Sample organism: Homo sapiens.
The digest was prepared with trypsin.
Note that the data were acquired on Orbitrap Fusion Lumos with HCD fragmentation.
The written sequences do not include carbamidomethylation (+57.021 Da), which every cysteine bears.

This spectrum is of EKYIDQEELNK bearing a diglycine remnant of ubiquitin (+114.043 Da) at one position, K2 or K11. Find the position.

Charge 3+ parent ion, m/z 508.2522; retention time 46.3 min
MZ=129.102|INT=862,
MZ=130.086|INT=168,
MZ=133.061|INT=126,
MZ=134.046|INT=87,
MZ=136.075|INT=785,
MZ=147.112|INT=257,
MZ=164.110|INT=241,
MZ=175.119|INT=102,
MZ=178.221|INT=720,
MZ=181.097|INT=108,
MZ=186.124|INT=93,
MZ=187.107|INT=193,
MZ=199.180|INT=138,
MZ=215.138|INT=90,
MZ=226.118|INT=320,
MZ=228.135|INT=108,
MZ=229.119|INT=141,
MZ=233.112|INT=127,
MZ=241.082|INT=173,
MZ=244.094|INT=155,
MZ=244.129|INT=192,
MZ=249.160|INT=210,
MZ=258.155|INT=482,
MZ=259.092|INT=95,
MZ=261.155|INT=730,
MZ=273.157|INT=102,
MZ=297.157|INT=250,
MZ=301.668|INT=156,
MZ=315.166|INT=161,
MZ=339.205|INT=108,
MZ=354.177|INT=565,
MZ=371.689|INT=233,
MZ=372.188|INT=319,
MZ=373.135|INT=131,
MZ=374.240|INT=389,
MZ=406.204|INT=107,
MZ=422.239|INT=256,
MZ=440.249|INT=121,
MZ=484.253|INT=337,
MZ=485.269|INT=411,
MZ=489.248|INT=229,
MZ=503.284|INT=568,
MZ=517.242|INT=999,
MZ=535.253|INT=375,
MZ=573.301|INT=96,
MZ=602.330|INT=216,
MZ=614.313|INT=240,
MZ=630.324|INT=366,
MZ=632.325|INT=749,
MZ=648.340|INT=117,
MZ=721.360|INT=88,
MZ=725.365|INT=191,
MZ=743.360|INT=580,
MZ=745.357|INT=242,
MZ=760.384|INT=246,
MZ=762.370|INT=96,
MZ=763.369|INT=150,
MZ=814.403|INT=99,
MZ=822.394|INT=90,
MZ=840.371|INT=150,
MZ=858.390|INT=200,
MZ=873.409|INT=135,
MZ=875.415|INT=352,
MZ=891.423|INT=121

The peptide is EK(gg)YIDQEELNK; the site is K2. The assignment to K2 agrees with y_3 at 374.240, y_4 at 503.284 and y_5 at 632.325, while the assignment to K11 does not.

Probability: 0.99
Fragment assignments:
147.112 → y_1
261.155 → y_2
374.240 → y_3
503.284 → y_4
632.325 → y_5
760.384 → y_6
875.415 → y_7
372.188 → b_2
535.253 → b_3
648.340 → b_4
763.369 → b_5
891.423 → b_6
129.102 → y_1-H2O
130.086 → y_1-NH3
244.129 → y_2-NH3
485.269 → y_4-H2O
614.313 → y_5-H2O
743.360 → y_6-NH3
371.689 → y_6-H2O^2
858.390 → y_7-NH3
354.177 → b_2-H2O
517.242 → b_3-H2O
630.324 → b_4-H2O
745.357 → b_5-H2O
873.409 → b_6-H2O
228.135 → int. LN
229.119 → int. ID
241.082 → int. EE-H2O
244.094 → int. DQ
259.092 → int. EE
373.135 → int. DQE
136.075 → imm Y